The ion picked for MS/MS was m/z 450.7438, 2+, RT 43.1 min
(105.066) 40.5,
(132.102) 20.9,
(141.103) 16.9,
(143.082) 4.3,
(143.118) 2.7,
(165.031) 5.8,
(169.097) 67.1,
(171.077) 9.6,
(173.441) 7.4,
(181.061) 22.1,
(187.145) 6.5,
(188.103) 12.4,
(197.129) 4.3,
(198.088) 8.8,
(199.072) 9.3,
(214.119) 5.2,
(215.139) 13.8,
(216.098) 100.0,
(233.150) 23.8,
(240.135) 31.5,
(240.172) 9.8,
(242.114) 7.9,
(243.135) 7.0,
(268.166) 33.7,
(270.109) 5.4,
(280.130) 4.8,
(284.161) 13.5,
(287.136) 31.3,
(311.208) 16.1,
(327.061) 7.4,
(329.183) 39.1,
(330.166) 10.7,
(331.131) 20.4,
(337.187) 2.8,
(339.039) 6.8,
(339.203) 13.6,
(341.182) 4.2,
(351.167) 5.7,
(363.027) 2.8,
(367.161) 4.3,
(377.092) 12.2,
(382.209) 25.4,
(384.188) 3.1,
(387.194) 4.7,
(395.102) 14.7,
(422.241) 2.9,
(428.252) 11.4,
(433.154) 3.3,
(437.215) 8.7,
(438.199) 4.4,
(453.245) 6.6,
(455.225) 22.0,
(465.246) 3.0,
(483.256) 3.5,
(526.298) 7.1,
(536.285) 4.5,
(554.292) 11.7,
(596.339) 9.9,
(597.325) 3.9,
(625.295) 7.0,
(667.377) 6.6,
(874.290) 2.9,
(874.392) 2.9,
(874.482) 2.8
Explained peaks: y1+ 132.102, internal-AP-CO 141.103, internal-AP 169.097, a2+ 188.103, b2-H2O+ 198.088, b2-NH3+ 199.072, internal-VN 214.119, y2-H2O+ 215.139, b2+ 216.098, y2+ 233.150, internal-APA 240.135, internal-PAV 268.166, b3-NH3+ 270.109, b3+ 287.136, y3-H2O+ 329.183, y3-NH3+ 330.166, internal-APAV 339.203, b4-NH3+ 367.161, internal-PAVN 382.209, b4+ 384.188, y4-H2O+ 428.252, b5-H2O+ 437.215, b5-NH3+ 438.199, b5+ 455.225, internal-PAVNT 483.256, a6+ 526.298, b6-H2O+ 536.285, b6+ 554.292, y6-H2O+ 596.339, y6-NH3+ 597.325, y7-H2O+ 667.377
Candidate: SQAPAVNTL, probability 99%
Mods: none
Formula: C38H65N11O14
Calculated monoisotopic mass: 899.4712 Da
Mass error: +2.0 ppm
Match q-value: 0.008
Protein: Nuclear pore complex protein Nup214 (NUP214, P35658)
Precursor neutral mass: 899.473 Da
Stretches of unproven order: S1-Q2

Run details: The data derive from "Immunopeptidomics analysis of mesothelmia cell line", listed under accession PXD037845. Taxon: Homo sapiens. The peptides went into the measurement without being digested by a protease. The spectra were recorded on Orbitrap Fusion.